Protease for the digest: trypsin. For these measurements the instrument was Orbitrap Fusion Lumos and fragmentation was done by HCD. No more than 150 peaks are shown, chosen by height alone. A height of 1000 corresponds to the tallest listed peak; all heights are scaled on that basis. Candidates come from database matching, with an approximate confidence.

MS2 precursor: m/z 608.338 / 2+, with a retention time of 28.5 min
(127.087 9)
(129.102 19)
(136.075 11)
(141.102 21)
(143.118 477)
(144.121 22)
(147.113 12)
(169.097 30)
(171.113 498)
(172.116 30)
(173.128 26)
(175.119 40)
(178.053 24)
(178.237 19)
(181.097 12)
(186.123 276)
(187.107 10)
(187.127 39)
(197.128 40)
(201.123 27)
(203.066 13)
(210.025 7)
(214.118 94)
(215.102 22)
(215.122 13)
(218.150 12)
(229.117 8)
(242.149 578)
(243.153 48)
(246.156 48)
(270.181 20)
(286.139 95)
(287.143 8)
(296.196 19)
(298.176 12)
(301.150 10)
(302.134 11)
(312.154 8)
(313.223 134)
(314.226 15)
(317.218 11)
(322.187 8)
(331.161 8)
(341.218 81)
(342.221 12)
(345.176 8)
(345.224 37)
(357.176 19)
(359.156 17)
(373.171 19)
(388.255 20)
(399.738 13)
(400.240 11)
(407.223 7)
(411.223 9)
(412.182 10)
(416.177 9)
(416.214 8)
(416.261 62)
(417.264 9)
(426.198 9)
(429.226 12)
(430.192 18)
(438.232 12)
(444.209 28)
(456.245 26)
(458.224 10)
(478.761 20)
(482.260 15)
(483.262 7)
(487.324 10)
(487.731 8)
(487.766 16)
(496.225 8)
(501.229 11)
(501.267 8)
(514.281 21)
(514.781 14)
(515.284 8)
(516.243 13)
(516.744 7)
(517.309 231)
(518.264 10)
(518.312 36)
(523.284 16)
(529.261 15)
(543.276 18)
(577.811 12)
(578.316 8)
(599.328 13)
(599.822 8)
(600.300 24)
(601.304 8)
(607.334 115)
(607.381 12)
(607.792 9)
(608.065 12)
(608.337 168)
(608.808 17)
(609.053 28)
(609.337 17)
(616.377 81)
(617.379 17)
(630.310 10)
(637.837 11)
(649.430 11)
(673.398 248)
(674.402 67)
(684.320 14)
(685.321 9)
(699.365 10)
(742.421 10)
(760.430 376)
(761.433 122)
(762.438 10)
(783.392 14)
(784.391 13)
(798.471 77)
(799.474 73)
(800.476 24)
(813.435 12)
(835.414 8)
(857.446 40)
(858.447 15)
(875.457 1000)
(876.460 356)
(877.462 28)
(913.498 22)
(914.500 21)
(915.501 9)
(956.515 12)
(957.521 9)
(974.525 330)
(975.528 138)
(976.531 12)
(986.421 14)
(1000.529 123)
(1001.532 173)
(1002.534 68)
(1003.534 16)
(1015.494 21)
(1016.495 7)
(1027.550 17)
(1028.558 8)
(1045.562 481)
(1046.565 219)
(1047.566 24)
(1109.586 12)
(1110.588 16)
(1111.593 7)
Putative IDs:
1) AVAVDSGVTAVAR (very strong, 99%)
Mods: none
Backbone bonds with an ion: 11 of 12
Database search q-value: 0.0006
Identified fragments:
m/z 143.118: a2
m/z 144.121: a2+i
m/z 171.113: b2
m/z 172.116: b2+i
m/z 173.128: int(VT-CO)
m/z 175.119: y1
m/z 187.107: int(VD-CO)
m/z 201.123: int(VT)
m/z 203.066: int(DS)
m/z 215.102: int(VD)
m/z 242.149: b3
m/z 243.153: b3+i
m/z 246.156: y2
m/z 270.181: int(VAV)
m/z 286.139: int(AVD)
m/z 287.143: int(AVD)+i
m/z 302.134: int(VDS)
m/z 313.223: a4
m/z 314.226: a4+i
m/z 341.218: b4
m/z 342.221: b4+i
m/z 345.176: int(SGVT)
m/z 345.224: y3
m/z 359.156: int(VDSG)
m/z 373.171: int(AVDS)
m/z 416.261: y4
m/z 417.264: y4+i
m/z 429.226: y9-H2O²⁺
m/z 438.232: y9²⁺
m/z 456.245: b5
m/z 478.761: y10-H2O²⁺
m/z 487.766: y10²⁺
m/z 514.281: y11-H2O²⁺
m/z 514.781: y11-H2O²⁺+i
m/z 515.284: a6
m/z 517.309: y5
m/z 518.312: y5+i
m/z 523.284: y11²⁺
m/z 543.276: b6
m/z 599.328: precursor-H2O²⁺
m/z 599.822: precursor-NH3²⁺
m/z 600.300: b7
m/z 601.304: b7+i
m/z 608.337: precursor²⁺
m/z 616.377: y6
m/z 617.379: y6+i
m/z 673.398: y7
m/z 674.402: y7+i
m/z 699.365: b8
m/z 742.421: y8-H2O
m/z 760.430: y8
m/z 761.433: y8+i
m/z 762.438: y8+2i
m/z 857.446: y9-H2O
m/z 858.447: y9-H2O+i
m/z 875.457: y9
m/z 876.460: y9+i
m/z 877.462: y9+2i
m/z 956.515: y10-H2O
m/z 957.521: y10-H2O+i
m/z 974.525: y10
m/z 975.528: y10+i
m/z 976.531: y10+2i
m/z 1027.550: y11-H2O
m/z 1028.558: y11-H2O+i
m/z 1045.562: y11
m/z 1046.565: y11+i
m/z 1047.566: y11+2i
Probable co-eluting peptide: NVSDPDVVAVAK/2 at m/z 607.32, with y1 147.113, b2 214.118, y2 218.150, b3 301.150, y3 317.218, y4 388.255, b4 416.177, y5 487.324, y8 798.471, y9 913.498, y10 1000.529